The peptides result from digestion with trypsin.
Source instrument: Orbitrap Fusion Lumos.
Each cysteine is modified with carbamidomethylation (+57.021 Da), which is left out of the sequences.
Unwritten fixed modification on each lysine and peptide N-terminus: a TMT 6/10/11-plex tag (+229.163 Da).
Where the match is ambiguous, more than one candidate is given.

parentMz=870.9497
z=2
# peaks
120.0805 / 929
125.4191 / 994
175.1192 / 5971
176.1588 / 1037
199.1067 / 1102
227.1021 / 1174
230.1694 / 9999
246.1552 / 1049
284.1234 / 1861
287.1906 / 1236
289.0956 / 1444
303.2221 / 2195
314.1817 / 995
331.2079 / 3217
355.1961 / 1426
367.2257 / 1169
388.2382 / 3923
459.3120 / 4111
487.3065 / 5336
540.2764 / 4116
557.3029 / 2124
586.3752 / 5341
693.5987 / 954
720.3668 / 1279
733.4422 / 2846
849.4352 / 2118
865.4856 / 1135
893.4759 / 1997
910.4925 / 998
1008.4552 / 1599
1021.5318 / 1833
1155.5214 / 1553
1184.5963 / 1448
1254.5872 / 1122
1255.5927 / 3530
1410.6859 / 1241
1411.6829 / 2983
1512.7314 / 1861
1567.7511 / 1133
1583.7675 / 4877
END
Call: TGVVFCQYPEGVR (confident)
Formula: C75[13C]4H122N19[15N]O22S
Share of listed intensity explained: 72%
Order taken from the database: T1-G2, P9-E10, G11-V12
Annotated peaks:
imm F	120.08
y1	175.12
PE-CO internal	199.11
PE internal	227.10
cleaved tag	230.17
PEG internal	284.12
CQ internal	289.10
a1	303.22
y3-NH3	314.18
y3	331.21
b2	388.24
a3	459.31
b3	487.31
y5-NH3	540.28
y5	557.30
b4	586.38
y6	720.37
b5	733.44
b6	893.48
y8	1008.46
b7	1021.53
y9	1155.52
b8	1184.60
y10	1254.59
b10	1410.69